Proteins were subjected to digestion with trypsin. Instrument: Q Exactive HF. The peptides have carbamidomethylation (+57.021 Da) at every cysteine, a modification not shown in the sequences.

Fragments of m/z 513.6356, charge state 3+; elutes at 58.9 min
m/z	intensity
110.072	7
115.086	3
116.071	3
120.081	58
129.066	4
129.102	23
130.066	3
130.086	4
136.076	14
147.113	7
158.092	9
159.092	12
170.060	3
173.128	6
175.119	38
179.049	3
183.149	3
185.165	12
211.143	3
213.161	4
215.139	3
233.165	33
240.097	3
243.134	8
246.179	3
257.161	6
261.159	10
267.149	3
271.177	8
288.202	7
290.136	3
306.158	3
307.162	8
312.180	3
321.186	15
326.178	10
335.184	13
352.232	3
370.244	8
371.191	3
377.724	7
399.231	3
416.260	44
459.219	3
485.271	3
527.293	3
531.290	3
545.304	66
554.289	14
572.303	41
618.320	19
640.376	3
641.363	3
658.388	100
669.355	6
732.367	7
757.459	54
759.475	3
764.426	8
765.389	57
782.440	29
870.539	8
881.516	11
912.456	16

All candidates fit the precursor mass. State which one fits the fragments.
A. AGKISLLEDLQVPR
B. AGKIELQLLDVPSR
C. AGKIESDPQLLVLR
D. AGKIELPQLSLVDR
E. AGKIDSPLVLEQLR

Result: E, AGKIDSPLVLEQLR. Count of matched b and y ions: 5 for A, 4 for B, 5 for C, 4 for D and 16 for E.

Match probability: 0.99
Fragment annotation: 120.081 b_3-18^2, 129.066 b_2, 158.092 y_1-17, 175.119 y_1, 183.149 internal PL-28, 185.165 internal LV-28, 211.143 internal PL, 213.161 internal LV, 215.139 internal LE-28, 243.134 internal LE, 257.161 b_3, 271.177 y_2-17, 288.202 y_2, 321.186 y_5-17^2, 326.178 b_7-18^2, 335.184 b_7^2, 352.232 b_4-18, 370.244 b_4, 371.191 internal LEQ, 399.231 y_3-17, 416.260 y_3, 485.271 b_5, 527.293 y_4-18, 545.304 y_4, 554.289 b_6-18, 572.303 b_6, 640.376 y_5-18, 641.363 y_5-17, 658.388 y_5, 669.355 b_7, 757.459 y_6, 764.426 b_8-18, 782.440 b_8, 870.539 y_7, 881.516 b_9